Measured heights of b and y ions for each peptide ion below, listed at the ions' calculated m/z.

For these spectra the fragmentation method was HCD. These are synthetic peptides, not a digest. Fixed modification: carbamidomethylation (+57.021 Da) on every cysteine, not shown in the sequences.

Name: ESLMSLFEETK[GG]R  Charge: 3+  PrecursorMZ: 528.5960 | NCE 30
175.119	130	y1+
217.082	80	b2+
324.177	30	y4++
330.166	70	b3+
417.257	150	y2+
462.233	589	y6++
518.305	460	y3+
518.775	190	y7++
548.238	40	b5+
562.291	290	y8++
627.811	250	y9++
647.347	819	y4+
661.323	40	b6+
684.353	30	y10++
776.390	999	y5+
923.458	749	y6+
1036.542	80	y7+
1123.574	130	y8+

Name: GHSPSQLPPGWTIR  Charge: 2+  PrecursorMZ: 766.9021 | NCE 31
175.119	80	y1+
195.088	559	b2+
282.120	500	b3+
413.732	30	y7++
594.263	50	b6+
626.346	50	y11++
632.352	20	y5+
669.862	20	y12++
707.347	140	b7+
729.404	100	y6+
826.457	999	y7+
939.541	170	y8+
1067.600	60	y9+
1154.632	100	y10+
1251.684	879	y11+
1338.716	330	y12+

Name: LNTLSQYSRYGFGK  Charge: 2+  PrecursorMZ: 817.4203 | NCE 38
147.113	100	y1+
204.134	250	y2+
228.134	789	b2+
329.182	539	b3+
351.203	80	y3+
408.224	130	y4+
442.266	10	b4+
489.246	10	y8++
553.275	30	y9++
571.287	130	y5+
596.791	90	y10++
653.333	40	y11++
703.857	30	y12++
727.389	80	y6+
760.878	20	y13++
814.421	310	y7+
977.484	480	y8+
1063.553	50	b9+
1105.542	280	y9+
1192.575	999	y10+
1283.638	40	b11+
1305.659	250	y11+
1406.706	150	y12+
1430.706	20	b12+
1520.749	40	y13+

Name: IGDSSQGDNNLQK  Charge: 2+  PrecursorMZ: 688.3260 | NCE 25
147.113	363	y1+
171.113	182	b2+
275.171	363	y2+
286.140	363	b3+
373.172	272	b4+
388.255	91	y3+
460.204	91	b5+
502.298	91	y4+
588.262	182	b6+
603.273	182	y11++
616.341	272	y5+
631.784	272	y12++
731.368	182	y6+
760.311	91	b8+
788.390	999	y7+
916.448	363	y8+
1003.480	363	y9+
1090.512	182	y10+
1101.481	91	b11+
1205.539	91	y11+
1262.561	182	y12+

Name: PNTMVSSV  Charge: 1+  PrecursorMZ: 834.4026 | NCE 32
205.118	20	y2+
212.103	340	b2+
292.150	20	y3+
313.151	999	b3+
444.191	500	b4+
543.260	200	b5+
630.292	40	b6+